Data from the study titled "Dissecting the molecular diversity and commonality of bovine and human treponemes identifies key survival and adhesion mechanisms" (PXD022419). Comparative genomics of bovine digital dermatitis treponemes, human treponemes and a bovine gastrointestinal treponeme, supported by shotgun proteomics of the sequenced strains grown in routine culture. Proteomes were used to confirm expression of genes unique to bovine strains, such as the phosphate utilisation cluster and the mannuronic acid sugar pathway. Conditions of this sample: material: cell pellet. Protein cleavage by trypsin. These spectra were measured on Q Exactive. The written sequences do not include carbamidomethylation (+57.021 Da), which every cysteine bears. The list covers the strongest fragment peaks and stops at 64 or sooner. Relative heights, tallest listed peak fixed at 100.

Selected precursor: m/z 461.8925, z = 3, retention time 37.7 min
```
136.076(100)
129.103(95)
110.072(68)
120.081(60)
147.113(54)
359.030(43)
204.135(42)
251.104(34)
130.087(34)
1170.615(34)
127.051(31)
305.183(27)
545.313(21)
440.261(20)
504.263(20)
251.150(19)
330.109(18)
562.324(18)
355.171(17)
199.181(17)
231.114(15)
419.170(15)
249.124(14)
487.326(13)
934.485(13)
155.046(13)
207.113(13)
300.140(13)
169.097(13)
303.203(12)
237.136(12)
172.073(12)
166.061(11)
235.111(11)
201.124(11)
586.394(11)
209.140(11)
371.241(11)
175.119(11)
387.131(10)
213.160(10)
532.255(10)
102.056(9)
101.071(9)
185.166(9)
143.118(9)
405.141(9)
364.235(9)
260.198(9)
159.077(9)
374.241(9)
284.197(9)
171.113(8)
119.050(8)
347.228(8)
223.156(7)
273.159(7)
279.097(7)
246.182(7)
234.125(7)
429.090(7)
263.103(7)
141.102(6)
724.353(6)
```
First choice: M[Oxidation]RDIQDFDSLK
Chance of being right: 50%
Could also be: M[Oxidation]RDIQDFDSIK [50%]
Mass alone cannot separate the I and L versions.
Measured neutral mass: 1382.656 Da
Assignments for the leading candidate:
- 101.071: Imm-Q
- 120.081: Imm-F
- 129.103: y1-H2O
- 130.087: y1-NH3
- 147.113: y1
- 260.198: y2
- 347.228: y3
- 355.171: b3-CH4SO
- 419.170: b3
- 504.263: a4
- 532.255: b4
- 724.353: y6